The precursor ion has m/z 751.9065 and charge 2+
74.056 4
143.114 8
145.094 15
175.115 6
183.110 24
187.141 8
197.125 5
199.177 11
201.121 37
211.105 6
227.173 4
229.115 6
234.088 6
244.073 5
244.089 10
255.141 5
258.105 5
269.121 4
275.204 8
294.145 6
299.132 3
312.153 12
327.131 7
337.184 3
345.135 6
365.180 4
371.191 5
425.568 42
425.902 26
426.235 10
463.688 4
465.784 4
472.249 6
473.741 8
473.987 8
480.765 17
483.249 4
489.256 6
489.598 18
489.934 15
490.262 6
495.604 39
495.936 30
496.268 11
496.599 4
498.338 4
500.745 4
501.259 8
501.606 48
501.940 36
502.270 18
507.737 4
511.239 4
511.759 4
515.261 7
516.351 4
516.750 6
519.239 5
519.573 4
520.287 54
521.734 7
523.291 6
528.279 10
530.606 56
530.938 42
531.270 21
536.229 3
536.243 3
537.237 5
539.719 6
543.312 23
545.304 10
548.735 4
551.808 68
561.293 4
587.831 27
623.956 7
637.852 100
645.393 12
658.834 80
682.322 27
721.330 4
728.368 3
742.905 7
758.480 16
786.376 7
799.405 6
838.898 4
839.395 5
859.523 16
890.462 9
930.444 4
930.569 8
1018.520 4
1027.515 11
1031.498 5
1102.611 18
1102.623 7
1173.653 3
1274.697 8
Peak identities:
- 637.852: y12++
- 551.808: y10++
- 201.121: a2
- 1102.611: y10
- 758.480: y6
- 859.523: y7
- 312.153: b3-H2O
- 645.393: y5
- 1274.697: y12
- 930.569: y8
- 275.204: y2
- 742.905: p-H2O++
- 211.105: b2-H2O
- 523.291: y9++
- 229.115: b2
- 371.191: LEQ internal
- 498.338: y4-H2O
- 516.351: y4
- 465.784: y8++
- 1173.653: y11
Match: EVTAGDATLEQIKK
Chance of being right: 99%
Other possibilities: -
Modifications: none | Theoretical neutral mass: 1501.7988 Da | Error: -0.2 ppm | Share of listed intensity explained: 26% | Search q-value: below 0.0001 | From protein: Large ribosomal subunit protein uL11 (rpl11, A0A1N5SI78) | Residues: 92-105 | Protein's organism: Cuniculiplasma divulgatum

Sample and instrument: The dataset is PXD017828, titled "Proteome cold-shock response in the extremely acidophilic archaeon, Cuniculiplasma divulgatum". The sample derives from Cuniculiplasma divulgatum. The study asks how the acidophilic archaeon Cuniculiplasma divulgatum responds to a short cold shock. Triplicate exponential cultures grown at 37 °C were split; one half was placed at 0 °C for 3 h while the other half stayed at 37 °C, and intracellular proteomes were compared by label-free quantification. Recorded for this sample: strain: S5 (JCM 30642T); material: cells; medium: modified DSMZ medium 88. Protein digestion was performed with trypsin.